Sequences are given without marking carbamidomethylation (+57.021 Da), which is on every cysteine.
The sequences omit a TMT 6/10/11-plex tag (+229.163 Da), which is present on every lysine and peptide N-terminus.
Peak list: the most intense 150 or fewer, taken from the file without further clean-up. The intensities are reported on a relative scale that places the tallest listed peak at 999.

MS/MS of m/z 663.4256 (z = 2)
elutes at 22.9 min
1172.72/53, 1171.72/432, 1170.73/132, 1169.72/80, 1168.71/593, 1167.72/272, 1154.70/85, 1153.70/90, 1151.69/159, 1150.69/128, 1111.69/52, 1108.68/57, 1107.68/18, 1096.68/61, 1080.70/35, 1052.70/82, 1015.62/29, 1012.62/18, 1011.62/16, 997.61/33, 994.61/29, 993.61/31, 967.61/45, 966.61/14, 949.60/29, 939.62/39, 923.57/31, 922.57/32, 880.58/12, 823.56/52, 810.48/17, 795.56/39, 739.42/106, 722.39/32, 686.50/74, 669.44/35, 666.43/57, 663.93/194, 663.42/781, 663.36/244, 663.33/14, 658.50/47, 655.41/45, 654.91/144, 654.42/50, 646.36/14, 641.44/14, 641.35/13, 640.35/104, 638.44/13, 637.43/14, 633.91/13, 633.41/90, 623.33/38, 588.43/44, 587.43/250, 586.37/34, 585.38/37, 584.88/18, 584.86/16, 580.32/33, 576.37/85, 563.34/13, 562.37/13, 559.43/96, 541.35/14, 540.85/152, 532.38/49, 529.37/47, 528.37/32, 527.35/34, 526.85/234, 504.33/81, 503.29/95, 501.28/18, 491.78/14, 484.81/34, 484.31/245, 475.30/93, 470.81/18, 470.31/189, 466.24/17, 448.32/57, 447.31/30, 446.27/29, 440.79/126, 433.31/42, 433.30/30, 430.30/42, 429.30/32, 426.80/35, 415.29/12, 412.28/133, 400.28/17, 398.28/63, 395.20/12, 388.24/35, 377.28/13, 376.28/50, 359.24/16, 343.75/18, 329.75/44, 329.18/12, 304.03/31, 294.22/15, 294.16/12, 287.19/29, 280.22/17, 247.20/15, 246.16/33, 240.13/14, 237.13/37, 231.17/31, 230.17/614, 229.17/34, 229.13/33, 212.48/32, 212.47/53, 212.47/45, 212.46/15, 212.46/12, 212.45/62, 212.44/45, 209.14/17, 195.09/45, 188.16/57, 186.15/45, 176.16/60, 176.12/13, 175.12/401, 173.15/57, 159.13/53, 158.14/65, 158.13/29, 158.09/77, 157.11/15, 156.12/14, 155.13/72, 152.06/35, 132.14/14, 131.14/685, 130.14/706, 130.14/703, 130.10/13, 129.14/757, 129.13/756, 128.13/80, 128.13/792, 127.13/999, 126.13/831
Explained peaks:
reporter	126.13
reporter	127.13
reporter	128.13
reporter	128.13
reporter	129.13
reporter	129.14
reporter	130.14
reporter	130.14
reporter	131.14
reporter+i	132.14
y1-H2O	157.11
y1-NH3	158.09
y1	175.12
y1+i	176.12
y2-NH3	229.13
tag ion	230.17
tag ion+i	231.17
y2	246.16
int VHG	294.16
int GSLA	329.18
y3	359.24
int HGSL	395.20
b4(2+)	440.79
y4	446.27
b5-H2O(2+)	475.30
b5(2+)	484.31
b5(2+)+i	484.81
y5	503.29
b6(2+)	540.85
b6(2+)+i	541.35
a1	559.43
b7(2+)	576.37
b1	587.43
b1+i	588.43
y6-NH3	623.33
y6	640.35
y6+i	641.35
parent-H2O(2+)	654.42
parent-NH3(2+)	654.91
parent-NH3(2+)+i	655.41
a2	658.50
parent(2+)	663.42
parent(2+)+i	663.93
b2	686.50
y7-NH3	722.39
y7	739.42
a3	795.56
b3	823.56
b4	880.58
a5	939.62
b5-H2O	949.60
b5	967.61
a6	1052.70
b6	1080.70
Matches:
1. KVHGSLAR - confident, 99%
Chemical formula: C53[13C]8H106N16[15N]2O14 | Mass error: +1.6 ppm | Explained intensity: 66% | Bond coverage: 7 of 7 | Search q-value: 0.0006 | Species: Mus musculus | Cleavage: one end was not made by the enzyme | Stretches of unproven order: none

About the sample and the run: Biological source: Mus musculus. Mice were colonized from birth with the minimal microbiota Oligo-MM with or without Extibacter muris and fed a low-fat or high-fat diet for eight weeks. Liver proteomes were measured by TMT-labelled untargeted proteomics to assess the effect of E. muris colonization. The sample: material: liver. Proteins were proteolysed with trypsin. Instrument | Q Exactive HF.